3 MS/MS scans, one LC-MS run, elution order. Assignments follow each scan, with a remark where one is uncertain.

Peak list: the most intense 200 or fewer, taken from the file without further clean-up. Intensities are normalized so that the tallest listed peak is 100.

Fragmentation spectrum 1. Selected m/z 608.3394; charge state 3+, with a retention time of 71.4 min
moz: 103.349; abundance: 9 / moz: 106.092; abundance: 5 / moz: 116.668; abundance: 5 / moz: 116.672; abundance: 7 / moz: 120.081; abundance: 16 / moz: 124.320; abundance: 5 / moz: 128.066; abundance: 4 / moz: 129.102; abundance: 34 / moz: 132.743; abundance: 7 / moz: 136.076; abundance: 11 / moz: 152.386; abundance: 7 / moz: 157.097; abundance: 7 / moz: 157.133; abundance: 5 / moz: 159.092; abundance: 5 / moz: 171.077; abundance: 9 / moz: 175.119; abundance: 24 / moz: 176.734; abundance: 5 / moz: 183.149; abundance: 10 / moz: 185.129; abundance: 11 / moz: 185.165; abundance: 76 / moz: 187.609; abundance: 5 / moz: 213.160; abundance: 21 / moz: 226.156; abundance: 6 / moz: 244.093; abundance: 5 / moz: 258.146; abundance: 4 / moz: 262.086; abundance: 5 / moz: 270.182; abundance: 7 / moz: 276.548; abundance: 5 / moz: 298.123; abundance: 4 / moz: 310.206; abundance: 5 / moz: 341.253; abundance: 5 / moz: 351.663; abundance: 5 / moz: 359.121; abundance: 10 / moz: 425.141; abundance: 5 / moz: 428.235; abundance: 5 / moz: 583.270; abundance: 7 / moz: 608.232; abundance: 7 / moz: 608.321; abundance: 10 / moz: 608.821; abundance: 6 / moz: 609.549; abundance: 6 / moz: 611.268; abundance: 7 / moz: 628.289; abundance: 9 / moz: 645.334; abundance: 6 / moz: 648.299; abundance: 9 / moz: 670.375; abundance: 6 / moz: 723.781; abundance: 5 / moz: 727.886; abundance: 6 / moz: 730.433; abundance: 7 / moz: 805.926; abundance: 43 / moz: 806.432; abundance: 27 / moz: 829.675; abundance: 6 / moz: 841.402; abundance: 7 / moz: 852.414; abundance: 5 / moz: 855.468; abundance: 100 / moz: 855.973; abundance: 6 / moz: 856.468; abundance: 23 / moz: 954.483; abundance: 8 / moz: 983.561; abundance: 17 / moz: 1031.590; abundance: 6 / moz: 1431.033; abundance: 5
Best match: IVGVDENLKPLAGQVN(+0.98)R
P(correct): 80%
Competing matches: IVGVDENLKPLAGQ(+0.98)VNR (prob. 20%)
The peaks do not settle the modification site.
From protein: C3 and PZP-like alpha-2-macroglobulin domain-containing protein 8 (CPAMD8, A0A2B4SGM1)
Annotation (best match): 855.468 y8, 185.165 a2, 805.926 y15^2, 129.102 internal-VG-CO, 806.432 y15^2 isotope, 175.119 y1, 856.468 y8 isotope, 213.160 b2, 983.561 y9, 185.129 internal-LA, 359.121 internal-DEN, 157.097 internal-VG, 270.182 b3, 670.375 y12^2, 727.886 y13^2, 226.156 internal-KP, 645.334 y6, 157.133 internal-LA-CO, 244.093 internal-EN, 428.235 y8^2

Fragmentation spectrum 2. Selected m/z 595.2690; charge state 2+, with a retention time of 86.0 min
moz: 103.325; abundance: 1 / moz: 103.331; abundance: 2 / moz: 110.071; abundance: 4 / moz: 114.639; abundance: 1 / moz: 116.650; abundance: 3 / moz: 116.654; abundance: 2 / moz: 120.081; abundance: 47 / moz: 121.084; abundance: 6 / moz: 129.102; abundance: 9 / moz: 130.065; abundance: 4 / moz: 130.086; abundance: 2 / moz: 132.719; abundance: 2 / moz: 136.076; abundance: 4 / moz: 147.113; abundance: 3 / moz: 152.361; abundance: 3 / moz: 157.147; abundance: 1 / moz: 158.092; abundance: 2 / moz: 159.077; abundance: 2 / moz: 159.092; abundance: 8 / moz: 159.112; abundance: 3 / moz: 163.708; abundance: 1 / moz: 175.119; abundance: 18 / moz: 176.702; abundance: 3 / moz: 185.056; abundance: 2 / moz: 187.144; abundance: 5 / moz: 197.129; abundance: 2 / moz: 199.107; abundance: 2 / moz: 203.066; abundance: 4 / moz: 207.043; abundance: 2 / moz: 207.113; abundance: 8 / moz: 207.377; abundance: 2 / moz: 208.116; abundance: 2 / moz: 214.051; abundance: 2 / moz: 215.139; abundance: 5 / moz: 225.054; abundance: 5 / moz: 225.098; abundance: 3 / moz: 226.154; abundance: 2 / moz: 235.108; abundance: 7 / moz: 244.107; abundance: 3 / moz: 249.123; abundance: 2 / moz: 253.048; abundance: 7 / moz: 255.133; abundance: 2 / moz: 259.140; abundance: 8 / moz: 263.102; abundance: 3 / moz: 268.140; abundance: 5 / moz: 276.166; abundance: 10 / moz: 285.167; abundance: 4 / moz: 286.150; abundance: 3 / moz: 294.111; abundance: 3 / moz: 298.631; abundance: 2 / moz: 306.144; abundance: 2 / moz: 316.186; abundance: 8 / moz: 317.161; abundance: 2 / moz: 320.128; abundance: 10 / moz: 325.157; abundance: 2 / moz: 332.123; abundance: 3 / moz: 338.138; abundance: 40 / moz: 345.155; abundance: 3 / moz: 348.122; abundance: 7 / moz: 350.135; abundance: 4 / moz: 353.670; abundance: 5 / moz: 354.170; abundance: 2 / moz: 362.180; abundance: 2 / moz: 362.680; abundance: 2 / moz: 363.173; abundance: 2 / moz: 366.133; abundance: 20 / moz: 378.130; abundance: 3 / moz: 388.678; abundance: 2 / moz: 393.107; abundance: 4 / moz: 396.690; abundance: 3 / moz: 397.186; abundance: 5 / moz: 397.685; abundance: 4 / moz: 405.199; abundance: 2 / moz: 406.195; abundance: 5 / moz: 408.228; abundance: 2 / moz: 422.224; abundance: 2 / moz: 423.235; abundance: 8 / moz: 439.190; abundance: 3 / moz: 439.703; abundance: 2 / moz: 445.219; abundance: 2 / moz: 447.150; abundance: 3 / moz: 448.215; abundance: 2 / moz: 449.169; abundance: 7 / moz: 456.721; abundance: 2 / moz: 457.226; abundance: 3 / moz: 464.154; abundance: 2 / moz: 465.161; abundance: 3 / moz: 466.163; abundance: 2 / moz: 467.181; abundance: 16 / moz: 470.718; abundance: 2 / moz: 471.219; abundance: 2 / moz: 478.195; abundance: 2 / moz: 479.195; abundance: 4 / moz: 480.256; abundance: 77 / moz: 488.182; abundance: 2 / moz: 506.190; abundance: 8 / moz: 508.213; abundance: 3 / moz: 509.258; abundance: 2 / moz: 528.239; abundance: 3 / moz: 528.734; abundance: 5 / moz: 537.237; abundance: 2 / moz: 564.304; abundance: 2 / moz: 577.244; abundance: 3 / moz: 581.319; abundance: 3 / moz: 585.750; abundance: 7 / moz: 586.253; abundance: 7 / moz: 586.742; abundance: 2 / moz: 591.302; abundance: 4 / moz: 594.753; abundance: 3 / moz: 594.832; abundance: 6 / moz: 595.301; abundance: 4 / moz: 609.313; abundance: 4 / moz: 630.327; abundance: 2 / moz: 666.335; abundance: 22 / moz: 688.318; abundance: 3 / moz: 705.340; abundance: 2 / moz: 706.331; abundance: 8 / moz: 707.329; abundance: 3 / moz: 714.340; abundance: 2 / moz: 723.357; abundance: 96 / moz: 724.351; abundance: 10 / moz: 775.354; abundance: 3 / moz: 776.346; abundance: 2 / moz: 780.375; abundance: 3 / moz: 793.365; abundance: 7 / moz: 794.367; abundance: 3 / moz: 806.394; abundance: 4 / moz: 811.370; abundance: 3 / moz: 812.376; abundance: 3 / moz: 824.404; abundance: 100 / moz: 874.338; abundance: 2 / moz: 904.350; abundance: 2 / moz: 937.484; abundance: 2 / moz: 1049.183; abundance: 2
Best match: C(+47.98)TITGWGFTR
P(correct): 85%
Share of listed intensity explained: 65% | Backbone bonds with an ion: 8 of 9 | From protein: Transmembrane protease serine 9 (TMPRSS9, A0A2B4SA38) | Order taken from the database: C1-T2
Annotation: 824.404 y7, 723.357 y6, 480.256 y4, 120.081 imm F, 338.138 a3, 666.335 y5, 366.133 b3, 175.119 y1, 467.181 b4, 276.166 y2, 423.235 y3, 506.190 b5-H2O, 159.092 imm W, 316.186 internal-TIT, 706.331 y6-NH3, 259.140 y2-NH3, 348.122 b3-H2O, 449.169 b4-H2O, 253.048 b2, 121.084 imm F isotope, 215.139 internal-TI, 353.670 y6-NH3^2, 225.054 a2, 187.144 internal-TI-CO, 806.394 y7-H2O, 707.329 y6-NH3 isotope, 345.155 internal-TGW, 244.107 internal-GW, 705.340 y6-H2O, 249.123 internal-FT, 354.170 y6-NH3^2 isotope, 197.129 internal-TI-H2O, 159.077 internal-TG, 362.180 y6^2, 158.092 y1-NH3, 306.144 internal-GFT, 937.484 y8, 325.157 y5-NH3^2

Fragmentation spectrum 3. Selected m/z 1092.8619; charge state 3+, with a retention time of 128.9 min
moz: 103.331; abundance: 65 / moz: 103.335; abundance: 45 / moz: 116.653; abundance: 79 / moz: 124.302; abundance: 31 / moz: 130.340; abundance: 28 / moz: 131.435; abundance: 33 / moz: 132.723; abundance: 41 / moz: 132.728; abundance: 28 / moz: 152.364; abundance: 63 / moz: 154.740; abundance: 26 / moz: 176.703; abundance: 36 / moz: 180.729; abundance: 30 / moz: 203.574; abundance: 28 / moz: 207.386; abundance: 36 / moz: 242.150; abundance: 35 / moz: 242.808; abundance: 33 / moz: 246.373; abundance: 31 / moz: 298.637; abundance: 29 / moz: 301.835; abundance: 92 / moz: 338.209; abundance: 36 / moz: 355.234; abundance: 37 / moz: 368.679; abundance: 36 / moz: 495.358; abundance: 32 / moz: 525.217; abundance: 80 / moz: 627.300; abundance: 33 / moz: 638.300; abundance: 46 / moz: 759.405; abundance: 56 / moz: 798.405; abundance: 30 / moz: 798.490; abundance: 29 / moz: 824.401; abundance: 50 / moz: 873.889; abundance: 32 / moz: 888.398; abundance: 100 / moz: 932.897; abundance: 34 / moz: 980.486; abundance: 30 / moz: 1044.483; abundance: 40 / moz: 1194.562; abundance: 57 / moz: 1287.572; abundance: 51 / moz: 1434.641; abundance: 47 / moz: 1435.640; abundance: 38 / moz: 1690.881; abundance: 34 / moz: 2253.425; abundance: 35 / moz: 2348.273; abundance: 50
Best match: QLLAGFEPSELAELAGDVFDQGVSYLC(+57.02)M(+15.99)AK isolated at M+2
P(correct): 90%
Share of listed intensity explained: 38% | Backbone bonds with an ion: 9 of 29 | From protein: Otoancorin (Otoa, A0A2B4SUC9) | Order taken from the database: Q1-L2, A4-E7, P8-V18, D20-Q21, G22-V23, S24-Y25, C27-K30
Annotation: 888.398 y7, 525.217 y4, 759.405 b7, 1287.572 y11, 824.401 y7-CH4SO, 1434.641 y12, 638.300 y5, 1044.483 y9, 1435.640 y12 isotope, 355.234 b3, 338.209 b3-NH3, 242.150 b2, 627.300 internal-PSELAE, 980.486 y9-CH4SO

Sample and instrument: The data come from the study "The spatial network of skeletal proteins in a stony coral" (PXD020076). Sample origin: Stylophora pistillata. The study maps spatial protein–protein interactions among the organic matrix proteins embedded in the skeleton of the stony coral Stylophora pistillata. Cleaned, powdered skeleton was chemically cross-linked with BS3, then decalcified in EDTA, giving EDTA-soluble and EDTA-insoluble protein fractions. Cross-linked peptides were identified by tandem mass spectrometry to build interaction networks. Experimental condition: material: skeleton (cleaned skeletal powder); treatment: BS3 cross-linking; extract: EDTA-soluble skeletal organic matrix. Digest: trypsin. Acquired on Q Exactive HF.